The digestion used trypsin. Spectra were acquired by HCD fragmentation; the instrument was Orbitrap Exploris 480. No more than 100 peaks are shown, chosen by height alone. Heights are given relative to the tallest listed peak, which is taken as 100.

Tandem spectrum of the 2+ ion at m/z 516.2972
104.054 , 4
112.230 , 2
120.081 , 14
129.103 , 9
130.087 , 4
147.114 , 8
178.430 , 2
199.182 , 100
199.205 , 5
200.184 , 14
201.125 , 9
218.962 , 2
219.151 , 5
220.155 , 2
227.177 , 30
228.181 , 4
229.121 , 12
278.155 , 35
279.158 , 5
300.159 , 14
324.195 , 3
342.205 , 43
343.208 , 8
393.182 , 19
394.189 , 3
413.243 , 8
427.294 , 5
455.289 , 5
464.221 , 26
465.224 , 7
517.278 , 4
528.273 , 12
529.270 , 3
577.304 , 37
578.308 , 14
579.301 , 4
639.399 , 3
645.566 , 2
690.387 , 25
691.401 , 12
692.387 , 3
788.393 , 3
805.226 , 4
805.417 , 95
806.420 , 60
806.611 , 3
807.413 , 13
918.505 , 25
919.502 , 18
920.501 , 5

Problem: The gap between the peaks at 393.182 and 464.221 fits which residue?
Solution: Subtraction gives 71.039, which matches the residue mass of alanine (A) (71.037).

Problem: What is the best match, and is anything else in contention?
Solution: LLDILADMK [secure, 99%]

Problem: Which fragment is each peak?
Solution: 104.054: M immonium | 129.103: y1-18 | 130.087: y1-17 | 147.114: y1 | 199.182: a2 | 200.184: a2 isotope | 201.125: internal LD-28 | 227.177: b2 | 228.181: b2 isotope | 229.121: internal LD | 278.155: y2 | 279.158: y2 isotope | 300.159: internal LAD | 324.195: b3-18 | 342.205: b3 | 343.208: b3 isotope | 393.182: y3 | 394.189: y3 isotope | 413.243: internal DILA | 427.294: a4 | 455.289: b4 | 464.221: y4 | 465.224: y4 isotope | 577.304: y5 | 578.308: y5 isotope | 690.387: y6 | 788.393: y7-17 | 805.417: y7 | 806.420: y7 isotope | 918.505: y8 | 919.502: y8 isotope | 920.501: y8 2nd isotope

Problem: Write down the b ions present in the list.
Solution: b2, b3 and b4.

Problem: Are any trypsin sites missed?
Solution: No missed sites.

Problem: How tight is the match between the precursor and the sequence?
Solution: The calculated value is m/z 516.2939, and the resulting error is +6.4 ppm.

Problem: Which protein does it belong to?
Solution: Glycerol-3-phosphate dehydrogenase [NAD(P)+] (gpsA, A0A4P6HQN9, Solidesulfovibrio carbinolicus), residues 268 to 276.